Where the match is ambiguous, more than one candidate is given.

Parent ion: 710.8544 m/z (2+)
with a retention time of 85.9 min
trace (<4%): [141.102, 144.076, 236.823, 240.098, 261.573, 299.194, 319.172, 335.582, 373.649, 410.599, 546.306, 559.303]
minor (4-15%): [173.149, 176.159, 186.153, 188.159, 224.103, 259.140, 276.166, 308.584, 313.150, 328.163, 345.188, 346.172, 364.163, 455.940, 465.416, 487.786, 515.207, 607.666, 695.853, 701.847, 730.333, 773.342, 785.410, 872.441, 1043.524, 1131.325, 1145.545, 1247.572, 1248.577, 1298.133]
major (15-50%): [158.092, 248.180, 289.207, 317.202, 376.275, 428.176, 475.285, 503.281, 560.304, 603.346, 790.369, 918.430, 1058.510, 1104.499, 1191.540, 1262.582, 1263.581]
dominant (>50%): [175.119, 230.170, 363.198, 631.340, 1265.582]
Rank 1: (tmt)-SWGAPGSADSTR 0.99
Formula: C57[13C]4H94N17[15N]O21
Precursor mass error: -0.2 ppm
Matched intensity: 71%
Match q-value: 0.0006
Organism: Homo sapiens
Precursor neutral mass: 1419.694 Da
Order not shown by the fragments: P5-G6, A8-D9
Labelled peaks: y1-17 158.092; y1 175.119; whole tag 230.170; y2-17 259.140; y2 276.166; a1 289.207; internal APGS 313.150; b1 317.202; y3-18 345.188; y3-17 346.172; y3 363.198; internal PGSAD 428.176; a2 475.285; b2 503.281; internal PGSADS 515.207; b3 560.304; a4 603.346; b4 631.340; p-18(2+) 701.847; y8-17 773.342; b6 785.410; y8 790.369; b7 872.441; y10 918.430; b9 1058.510; y11 1104.499; b10 1145.545

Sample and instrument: Sample origin: Homo sapiens. Experimental condition: material: lung tissue; clinical group: never-smoker lung adenocarcinoma without EGFR or ALK alteration; extract: tryptic peptides, high-pH reversed-phase fraction, global proteome; fraction: 12. The protein sample was treated with trypsin for digestion. Acquisition details: instrument Q Exactive, fragmentation HCD.